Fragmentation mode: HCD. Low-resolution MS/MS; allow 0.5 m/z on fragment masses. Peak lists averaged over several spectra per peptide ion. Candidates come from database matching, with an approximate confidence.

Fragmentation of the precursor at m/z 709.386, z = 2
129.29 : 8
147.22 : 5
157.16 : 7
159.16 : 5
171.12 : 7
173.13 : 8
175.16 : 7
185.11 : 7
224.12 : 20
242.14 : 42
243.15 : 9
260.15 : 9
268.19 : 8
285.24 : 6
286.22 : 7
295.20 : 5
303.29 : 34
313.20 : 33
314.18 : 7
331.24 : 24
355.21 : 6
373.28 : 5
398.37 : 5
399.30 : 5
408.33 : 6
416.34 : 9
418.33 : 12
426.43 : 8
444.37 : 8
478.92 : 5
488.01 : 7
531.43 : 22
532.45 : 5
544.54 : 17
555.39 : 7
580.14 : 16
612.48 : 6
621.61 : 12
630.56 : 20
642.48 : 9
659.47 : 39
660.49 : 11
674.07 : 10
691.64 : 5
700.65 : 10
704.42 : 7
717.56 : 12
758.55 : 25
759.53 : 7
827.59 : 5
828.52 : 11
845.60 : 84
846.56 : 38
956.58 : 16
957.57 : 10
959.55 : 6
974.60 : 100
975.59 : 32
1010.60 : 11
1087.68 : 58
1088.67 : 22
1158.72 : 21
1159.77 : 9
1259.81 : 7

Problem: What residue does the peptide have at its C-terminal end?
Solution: Lysine [K].

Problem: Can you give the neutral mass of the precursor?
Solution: Multiplying (m/z − 1.00728) by 2 gives a neutral mass of 1416.757 Da.

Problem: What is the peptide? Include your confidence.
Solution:
- ASTALESVQLDRK (confidence 0.99)

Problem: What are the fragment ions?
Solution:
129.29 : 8 n/a
147.22 : 5 y1
157.16 : 7 n/a
159.16 : 5 b2
171.12 : 7 n/a
173.13 : 8 n/a
175.16 : 7 n/a
185.11 : 7 n/a
224.12 : 20 n/a
242.14 : 42 b3-H2O
243.15 : 9 n/a
260.15 : 9 b3
268.19 : 8 n/a
285.24 : 6 y2-H2O
286.22 : 7 y2-NH3
295.20 : 5 n/a
303.29 : 34 y2
313.20 : 33 b4-H2O
314.18 : 7 n/a
331.24 : 24 b4
355.21 : 6 n/a
373.28 : 5 n/a
398.37 : 5 n/a
399.30 : 5 n/a
408.33 : 6 n/a
416.34 : 9 a5
418.33 : 12 y3
426.43 : 8 b5-H2O
444.37 : 8 b5
478.92 : 5 y8-H2O^2
488.01 : 7 y8^2
531.43 : 22 y4
532.45 : 5 y4 13C
544.54 : 17 y9^2
555.39 : 7 b6-H2O
580.14 : 16 y10^2
612.48 : 6 n/a
621.61 : 12 y11-H2O^2
630.56 : 20 y11^2
642.48 : 9 y5-NH3 or b7-H2O
659.47 : 39 y5
660.49 : 11 n/a
674.07 : 10 y12^2
691.64 : 5 n/a
700.65 : 10 p-H2O^2
704.42 : 7 n/a
717.56 : 12 n/a
758.55 : 25 y6
759.53 : 7 n/a
827.59 : 5 y7-H2O
828.52 : 11 y7-NH3
845.60 : 84 y7
846.56 : 38 y7 13C
956.58 : 16 y8-H2O
957.57 : 10 n/a
959.55 : 6 n/a
974.60 : 100 y8
975.59 : 32 y8 13C
1010.60 : 11 n/a
1087.68 : 58 y9
1088.67 : 22 y9 13C
1158.72 : 21 y10
1159.77 : 9 y10 13C
1259.81 : 7 y11

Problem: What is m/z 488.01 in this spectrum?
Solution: It is y8^2 at m/z 488.01: the last 8 residues (ESVQLDRK), charge 2+.

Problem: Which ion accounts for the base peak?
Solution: m/z: 974.60 | Ion: y8 | Description: the last 8 residues (ESVQLDRK), charge 1+

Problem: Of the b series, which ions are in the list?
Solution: b2, b3, b4 and b5.

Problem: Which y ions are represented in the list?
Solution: y1, y2, y3, y4, y5, y6, y7, y8, y9, y10, y11 and y12.